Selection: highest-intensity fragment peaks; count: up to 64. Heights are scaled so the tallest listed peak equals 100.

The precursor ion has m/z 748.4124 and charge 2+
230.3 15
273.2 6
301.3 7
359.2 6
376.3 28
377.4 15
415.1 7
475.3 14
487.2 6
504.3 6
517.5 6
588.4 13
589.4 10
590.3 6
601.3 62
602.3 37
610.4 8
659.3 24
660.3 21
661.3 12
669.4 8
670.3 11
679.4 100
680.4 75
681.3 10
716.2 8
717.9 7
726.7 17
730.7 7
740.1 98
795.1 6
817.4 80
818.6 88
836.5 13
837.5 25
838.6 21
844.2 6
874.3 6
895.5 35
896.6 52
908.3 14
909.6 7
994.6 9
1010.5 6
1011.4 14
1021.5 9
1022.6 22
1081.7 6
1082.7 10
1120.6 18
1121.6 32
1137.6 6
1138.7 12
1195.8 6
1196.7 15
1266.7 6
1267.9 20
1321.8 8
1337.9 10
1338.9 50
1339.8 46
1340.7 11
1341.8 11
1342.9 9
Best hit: (tmt)-ANADTDGFVK(tmt)
Estimated confidence: confident
Mods: a TMT 6/10/11-plex tag on the N-terminus and a TMT 6/10/11-plex tag on K10
Molecular formula: C60[13C]8H108N14[15N]2O21
Precursor mass error: +1.2 ppm
Bond coverage: 8 of 9
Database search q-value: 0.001
Precursor neutral mass: 1494.810 Da
Stretches of unproven order: T5-D6
Annotation: 376.3 [y1] | 475.3 [y2] | 679.4 [y4] | 895.5 [y6] | 1010.5 [y7] | 1081.7 [y8] | 1195.8 [y9] | 301.3 [b1] | 415.1 [b2] | 601.3 [b4] | 817.4 [b6] | 874.3 [b7] | 1021.5 [b8] | 1120.6 [b9] | 359.2 [y1-NH3] | 273.2 [a1]

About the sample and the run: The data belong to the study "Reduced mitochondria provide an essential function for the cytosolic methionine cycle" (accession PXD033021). The analysed material came from Paratrimastix pyriformis. Sample details: material: cells; tmt channels: differential centrifugation subcellular fractions (LOPIT). Protein digestion was performed with trypsin. For these measurements the instrument was Orbitrap Fusion and fragmentation was done by CID. The fragment scans are low resolution (about ±0.5 m/z).